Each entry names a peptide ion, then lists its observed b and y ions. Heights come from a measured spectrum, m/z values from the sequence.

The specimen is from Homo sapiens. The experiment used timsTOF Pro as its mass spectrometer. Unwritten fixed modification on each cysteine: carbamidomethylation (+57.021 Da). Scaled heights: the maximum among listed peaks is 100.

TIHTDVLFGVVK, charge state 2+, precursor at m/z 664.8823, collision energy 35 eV
215.14 87 b2
246.18 83 y2
352.20 63 b3
402.27 100 y4
549.34 80 y5
568.27 61 b5
662.42 41 y6
667.34 24 b6
761.49 51 y7
876.52 25 y8
927.49 41 b8
977.57 25 y9
984.51 11 b9
1083.58 70 b10
1114.63 39 y10

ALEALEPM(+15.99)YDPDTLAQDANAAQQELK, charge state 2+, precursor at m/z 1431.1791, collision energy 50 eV
385.21 100 b4
389.24 25 y3
498.29 50 b5
517.30 36 y4
627.33 81 b6
645.36 23 y5
716.39 38 y6
787.43 74 y7
871.42 25 b8
901.47 10 y8
1087.54 12 y10
1149.51 50 b10
1215.60 12 y11
1286.63 35 y12
1361.59 40 b12
1399.72 11 y13
1462.64 12 b13
1500.77 10 y14

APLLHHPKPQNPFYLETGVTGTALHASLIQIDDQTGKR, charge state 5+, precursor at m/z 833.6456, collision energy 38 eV
282.18 70 b3
360.24 56 y3
587.31 31 y10^2
589.34 12 y5
617.35 31 b11^2
669.38 64 b6
819.40 27 y7
847.96 73 y15^2
877.48 59 b15^2
942.00 100 b16^2
962.52 45 y18^2
1013.04 66 y19^2
1021.04 34 b18^2
1062.57 52 y20^2
1091.08 90 y21^2

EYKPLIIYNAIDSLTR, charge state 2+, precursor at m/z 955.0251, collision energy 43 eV
293.11 42 b2
389.25 46 y3
421.21 100 b3
476.28 61 y4
518.26 79 b4
591.31 91 y5
631.34 54 b5
704.39 47 y6
744.43 35 b6
775.43 45 y7
857.51 24 b7
889.47 69 y8
1020.58 76 b8
1052.54 65 y9
1165.62 60 y10
1278.71 50 y11
1391.79 10 y12
1488.84 12 y13
1616.94 67 y14

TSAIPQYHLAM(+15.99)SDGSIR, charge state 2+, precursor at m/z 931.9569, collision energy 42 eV
260.12 77 b3
373.21 47 b4
432.26 50 y4
470.26 84 b5
598.32 51 b6
634.32 100 y6
781.35 16 y7
852.39 22 y8
898.44 9 b8
965.47 22 y9
1011.53 10 b9
1082.56 49 b10
1102.53 19 y10
1229.60 61 b11
1393.65 41 y12
1490.71 23 y13

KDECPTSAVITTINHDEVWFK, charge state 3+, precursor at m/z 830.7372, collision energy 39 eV
294.18 57 y2
373.17 73 b3
445.19 51 b8^2
480.26 39 y3
494.72 71 b9^2
533.20 48 b4
537.75 67 y8^2
579.33 58 y4
695.34 28 y11^2
708.37 80 y5
818.33 9 b7
823.40 44 y6
880.45 76 y15^2
889.37 25 b8
956.44 100 b17^2
960.46 46 y7
979.50 51 y17^2
988.44 33 b9
1005.98 29 b18^2
1124.04 44 y19^2
1172.55 58 b20^2
1187.58 24 y9
1389.68 11 y11

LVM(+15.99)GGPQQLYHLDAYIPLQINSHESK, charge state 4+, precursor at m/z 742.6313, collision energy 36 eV
360.20 98 b3
407.71 94 y7^2
417.22 91 b4
474.24 87 b5
500.25 28 y4
576.80 51 y10^2
587.28 32 y5
701.32 95 y6
770.38 67 b14^2
814.41 46 y7
827.41 54 b8
851.92 100 b15^2
864.45 45 y15^2
908.46 71 b16^2
940.49 14 b9
942.46 64 y8
1014.51 61 y17^2
1055.55 12 y9
1103.56 26 b10
1152.60 59 y10
1276.15 56 y22^2

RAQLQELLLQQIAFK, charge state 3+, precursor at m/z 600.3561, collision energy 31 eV
294.18 52 y2
356.20 75 b3
363.70 48 b6^2
365.22 61 y3
420.24 40 b7^2
469.29 10 b4
478.30 34 y4
480.80 100 y8^2
597.35 40 b5
597.35 38 b10^2
606.36 46 y5
661.38 54 b11^2
726.39 63 b6
734.42 21 y6
839.47 62 b7
847.50 25 y7
952.56 20 b8
960.59 21 y8
1065.64 20 b9
1073.67 39 y9

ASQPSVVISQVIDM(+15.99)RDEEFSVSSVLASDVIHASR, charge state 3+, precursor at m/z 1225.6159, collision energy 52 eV
534.79 73 y10^2
669.36 100 b7
682.40 12 y6
797.43 61 y7
1068.58 26 y10
1233.58 51 y22^2
1254.60 56 b23^2
1341.71 35 y13

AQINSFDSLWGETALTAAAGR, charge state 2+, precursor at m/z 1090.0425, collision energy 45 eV
200.10 7 b2
232.14 39 y2
303.18 18 y3
313.19 69 b3
374.21 64 y4
427.23 29 b4
445.25 59 y5
514.26 20 b5
546.30 48 y6
659.38 100 y7
661.33 34 b6
730.42 32 y8
776.36 7 b7
831.47 28 y9
863.39 43 b8
976.47 34 b9
1017.53 42 y11
1162.55 40 b10
1203.61 25 y12
1219.57 7 b11
1316.70 7 y13
1348.62 25 b12
1403.73 8 y14
1518.75 7 y15
1520.70 8 b14

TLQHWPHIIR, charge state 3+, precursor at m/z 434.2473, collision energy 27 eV
288.20 47 y2
401.29 63 y3
538.35 57 y4
563.81 27 b9^2
635.40 100 y5
763.39 18 b6
821.48 45 y6

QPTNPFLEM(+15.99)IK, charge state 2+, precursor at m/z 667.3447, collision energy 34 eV
260.20 36 y2
327.17 40 b3
407.23 100 y3
441.21 29 b4
536.27 62 y4
538.26 37 b5
649.36 60 y5
796.43 60 y6
798.41 38 b7
893.48 98 y7
927.46 32 b8
1007.52 19 y8
1074.49 40 b9
1108.57 19 y9
1205.62 19 y10

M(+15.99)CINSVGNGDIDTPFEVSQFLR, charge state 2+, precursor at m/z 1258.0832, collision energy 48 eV
288.20 36 y2
308.07 27 b2
421.16 10 b3
535.20 48 b4
563.33 16 y4
622.23 32 b5
650.36 100 y5
721.30 34 b6
749.43 42 y6
778.32 37 b7
878.47 53 y7
1025.54 31 y8
1064.41 35 b10
1122.59 9 y9
1177.50 31 b11
1223.64 35 y10
1338.67 34 y11
1393.57 7 b13

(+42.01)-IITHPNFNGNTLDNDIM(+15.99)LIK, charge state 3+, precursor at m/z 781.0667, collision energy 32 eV
254.15 7 b4^2
260.20 32 y2
269.19 46 b2
370.23 33 b3
373.28 37 y3
433.23 45 b7^2
489.25 42 y8^2
490.25 41 b8^2
507.29 63 b4
518.76 45 b9^2
520.32 77 y4
545.79 47 y9^2
575.79 54 b10^2
596.32 68 y10^2
626.31 48 b11^2
633.40 41 y5
681.85 39 y12^2
682.85 24 b12^2
718.39 39 b6
740.36 46 b13^2
748.43 19 y6
854.90 16 b15^2
862.47 45 y7
865.46 18 b7
911.44 52 b16^2
977.50 100 y8
979.50 8 b8
984.96 20 b17^2
1036.52 15 b9
1037.01 38 y18^2
1041.50 57 b18^2
1090.58 35 y9
1150.56 52 b10
1191.63 49 y10
1251.61 22 b11
1305.67 21 y11
1364.70 10 b12